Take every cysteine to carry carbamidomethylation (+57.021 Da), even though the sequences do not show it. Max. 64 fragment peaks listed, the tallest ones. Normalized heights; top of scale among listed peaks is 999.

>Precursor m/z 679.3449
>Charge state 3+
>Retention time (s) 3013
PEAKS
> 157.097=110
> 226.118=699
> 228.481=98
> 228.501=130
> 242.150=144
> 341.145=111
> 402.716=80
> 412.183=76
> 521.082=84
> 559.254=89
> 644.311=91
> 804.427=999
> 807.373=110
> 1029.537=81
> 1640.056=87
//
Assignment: SPMVGTAYLSPQPGADAFVK
P(correct): 0.60
Could also be: nothing close
Observed mass: 2035.013 Da
Ion assignments: 157.097 = a2, 226.118 = int PQ, 341.145 = int PGAD, 402.716 = y8^2, 412.183 = int PGADA, 559.254 = int PGADAF, 644.311 = b7, 804.427 = y8, 807.373 = b8, 1029.537 = y10

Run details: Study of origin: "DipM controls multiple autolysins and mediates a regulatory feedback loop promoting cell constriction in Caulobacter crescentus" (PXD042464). The sample under study is from Caulobacter vibrioides. Sample details: strain: NA1000 derivative; material: cells; extract: anti-FLAG co-immunoprecipitation after formaldehyde crosslinking. Cleaved with trypsin. Mass spectrometer: Q Exactive Plus. Fragmentation method: HCD.